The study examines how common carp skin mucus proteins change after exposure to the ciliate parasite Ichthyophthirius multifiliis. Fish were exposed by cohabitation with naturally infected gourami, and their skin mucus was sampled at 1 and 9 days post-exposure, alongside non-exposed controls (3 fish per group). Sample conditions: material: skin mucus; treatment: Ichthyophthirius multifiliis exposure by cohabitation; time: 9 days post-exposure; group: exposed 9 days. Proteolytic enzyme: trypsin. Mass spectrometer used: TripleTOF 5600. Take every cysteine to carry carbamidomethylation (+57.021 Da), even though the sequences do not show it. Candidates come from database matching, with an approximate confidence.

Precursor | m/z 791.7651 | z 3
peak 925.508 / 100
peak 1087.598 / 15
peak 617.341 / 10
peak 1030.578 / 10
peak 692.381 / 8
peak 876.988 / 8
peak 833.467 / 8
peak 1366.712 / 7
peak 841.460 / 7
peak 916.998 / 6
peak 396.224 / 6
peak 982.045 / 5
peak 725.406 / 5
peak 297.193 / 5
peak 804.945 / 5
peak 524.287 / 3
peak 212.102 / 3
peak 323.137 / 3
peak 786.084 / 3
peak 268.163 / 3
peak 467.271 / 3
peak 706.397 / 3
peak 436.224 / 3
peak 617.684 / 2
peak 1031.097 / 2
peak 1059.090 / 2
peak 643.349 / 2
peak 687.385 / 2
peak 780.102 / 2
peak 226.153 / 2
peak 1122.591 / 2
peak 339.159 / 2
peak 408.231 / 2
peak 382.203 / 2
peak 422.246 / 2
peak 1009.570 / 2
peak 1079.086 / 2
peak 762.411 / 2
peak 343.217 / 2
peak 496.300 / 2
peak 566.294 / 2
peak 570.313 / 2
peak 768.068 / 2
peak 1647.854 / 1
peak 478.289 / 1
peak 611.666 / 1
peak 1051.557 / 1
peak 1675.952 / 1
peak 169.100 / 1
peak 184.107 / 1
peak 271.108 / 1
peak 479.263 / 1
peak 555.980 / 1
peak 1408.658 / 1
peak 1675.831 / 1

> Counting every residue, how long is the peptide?
25 residues.

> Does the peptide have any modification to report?
No, none.

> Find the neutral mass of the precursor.
2372.273 Da, which is the difference m/z − 1.00728 multiplied by 3.

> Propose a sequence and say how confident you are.
#1 AQGGPLPSGPKPFAARPTAAASPAR (0.99)

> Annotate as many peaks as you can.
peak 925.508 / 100 [y19^2]
peak 1087.598 / 15 [b12]
peak 617.341 / 10 [n/a]
peak 1030.578 / 10 [y21^2]
peak 692.381 / 8 [y14^2]
peak 876.988 / 8 [y18^2]
peak 833.467 / 8 [y17^2]
peak 1366.712 / 7 [y14-17]
peak 841.460 / 7 [y9]
peak 916.998 / 6 [y19-17^2]
peak 396.224 / 6 [n/a]
peak 982.045 / 5 [y20^2]
peak 725.406 / 5 [y23^3]
peak 297.193 / 5 [n/a]
peak 804.945 / 5 [y16^2]
peak 524.287 / 3 [b6]
peak 212.102 / 3 [GGP internal]
peak 323.137 / 3 [n/a]
peak 786.084 / 3 [p-17^3]
peak 268.163 / 3 [n/a]
peak 467.271 / 3 [n/a]
peak 706.397 / 3 [y22^3]
peak 436.224 / 3 [n/a]
peak 617.684 / 2 [n/a]
peak 1031.097 / 2 [n/a]
peak 1059.090 / 2 [y22^2]
peak 643.349 / 2 [y7]
peak 687.385 / 2 [n/a]
peak 780.102 / 2 [n/a]
peak 226.153 / 2 [n/a]
peak 1122.591 / 2 [y12-17]
peak 339.159 / 2 [n/a]
peak 408.231 / 2 [n/a]
peak 382.203 / 2 [n/a]
peak 422.246 / 2 [n/a]
peak 1009.570 / 2 [n/a]
peak 1079.086 / 2 [y23-17^2]
peak 762.411 / 2 [n/a]
peak 343.217 / 2 [n/a]
peak 496.300 / 2 [n/a]
peak 566.294 / 2 [n/a]
peak 570.313 / 2 [y12^2]
peak 768.068 / 2 [n/a]
peak 1647.854 / 1 [n/a]
peak 478.289 / 1 [n/a]
peak 611.666 / 1 [n/a]
peak 1051.557 / 1 [y11-17]
peak 1675.952 / 1 [n/a]
peak 169.100 / 1 [n/a]
peak 184.107 / 1 [n/a]
peak 271.108 / 1 [n/a]
peak 479.263 / 1 [n/a]
peak 555.980 / 1 [n/a]
peak 1408.658 / 1 [n/a]
peak 1675.831 / 1 [n/a]